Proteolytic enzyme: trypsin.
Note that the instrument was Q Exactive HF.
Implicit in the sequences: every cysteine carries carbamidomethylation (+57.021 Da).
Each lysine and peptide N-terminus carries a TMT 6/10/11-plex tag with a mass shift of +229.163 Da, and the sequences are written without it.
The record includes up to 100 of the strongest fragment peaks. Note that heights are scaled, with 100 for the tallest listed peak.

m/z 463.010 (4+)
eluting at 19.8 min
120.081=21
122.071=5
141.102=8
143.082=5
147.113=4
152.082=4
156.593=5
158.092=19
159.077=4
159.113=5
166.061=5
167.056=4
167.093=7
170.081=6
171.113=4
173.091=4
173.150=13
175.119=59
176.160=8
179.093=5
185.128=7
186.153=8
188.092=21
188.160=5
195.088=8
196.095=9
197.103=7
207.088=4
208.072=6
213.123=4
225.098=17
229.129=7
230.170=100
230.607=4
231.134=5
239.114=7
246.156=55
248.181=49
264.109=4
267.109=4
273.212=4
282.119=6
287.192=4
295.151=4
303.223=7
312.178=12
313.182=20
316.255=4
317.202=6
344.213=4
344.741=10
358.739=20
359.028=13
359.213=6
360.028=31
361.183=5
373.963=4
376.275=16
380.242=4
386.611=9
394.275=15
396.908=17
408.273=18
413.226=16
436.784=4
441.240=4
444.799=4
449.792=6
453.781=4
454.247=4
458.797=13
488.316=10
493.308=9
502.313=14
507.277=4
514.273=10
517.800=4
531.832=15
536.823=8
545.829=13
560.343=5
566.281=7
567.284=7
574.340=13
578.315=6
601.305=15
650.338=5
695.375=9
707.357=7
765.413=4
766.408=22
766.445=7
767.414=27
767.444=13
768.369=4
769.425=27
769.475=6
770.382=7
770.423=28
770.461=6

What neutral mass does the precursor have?
From (m/z − 1.00728) × 4 we get 1848.011 Da.

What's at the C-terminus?
Residue: arginine (R).

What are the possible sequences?
EKVTSSGTSTTHR
Match confidence: near certain

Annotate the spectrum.
y2²⁺ 156.593, y1-NH3 158.092, y1 175.119, cleaved tag 230.170, y2-NH3 295.151, y2 312.178, b2²⁺ 358.739, b1 359.213, b3²⁺ 408.273, y3 413.226, b4-H2O²⁺ 449.792, b4²⁺ 458.797, b5-H2O²⁺ 493.308, b5²⁺ 502.313, y4 514.273, b6-H2O²⁺ 536.823, b6²⁺ 545.829, y11²⁺ 567.284, b7²⁺ 574.340, y5 601.305, b11²⁺ 769.425

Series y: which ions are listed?
y1, y2, y3, y4, y5 and y11.

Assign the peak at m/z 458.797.
At m/z 458.797: b4²⁺, corresponding to the first 4 residues (EKVT), charge 2+.

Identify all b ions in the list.
b1, b2, b3, b4, b5, b6, b7 and b11.